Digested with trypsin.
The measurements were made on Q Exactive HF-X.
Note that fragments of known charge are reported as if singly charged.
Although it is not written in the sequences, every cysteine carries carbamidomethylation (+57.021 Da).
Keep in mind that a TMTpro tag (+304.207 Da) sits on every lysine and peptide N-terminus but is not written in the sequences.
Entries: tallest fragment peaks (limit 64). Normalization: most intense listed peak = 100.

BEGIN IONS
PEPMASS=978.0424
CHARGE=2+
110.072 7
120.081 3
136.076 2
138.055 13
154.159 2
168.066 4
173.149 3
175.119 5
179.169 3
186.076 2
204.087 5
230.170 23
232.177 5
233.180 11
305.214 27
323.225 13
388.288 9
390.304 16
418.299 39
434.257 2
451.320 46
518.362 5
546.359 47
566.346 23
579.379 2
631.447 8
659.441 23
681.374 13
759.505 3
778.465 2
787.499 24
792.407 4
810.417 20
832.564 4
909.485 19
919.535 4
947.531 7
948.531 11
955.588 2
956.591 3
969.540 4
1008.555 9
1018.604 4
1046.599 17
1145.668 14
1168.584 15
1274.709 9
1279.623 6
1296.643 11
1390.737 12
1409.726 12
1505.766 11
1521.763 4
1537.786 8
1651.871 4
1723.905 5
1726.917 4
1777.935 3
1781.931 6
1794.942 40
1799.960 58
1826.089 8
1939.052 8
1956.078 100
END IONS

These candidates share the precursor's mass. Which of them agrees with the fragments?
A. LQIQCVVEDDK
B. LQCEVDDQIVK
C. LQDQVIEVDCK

A; LQIQCVVEDDK. Matches (b and y ions) = 18 for A, 5 for B and 5 for C.

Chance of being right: 0.99
Explained peaks:
305.214	intact tag
390.304	a1
418.299	b1
451.320	y1
518.362	a2
546.359	b2
566.346	y2
631.447	a3
659.441	b3
681.374	y3
759.505	a4
787.499	b4
792.407	y4-H2O
810.417	y4
909.485	y5
919.535	a5
947.531	b5
1008.555	y6
1018.604	a6
1046.599	b6
1145.668	b7
1168.584	y7
1274.709	b8
1279.623	y8-NH3
1296.643	y8
1409.726	y9
1537.786	y10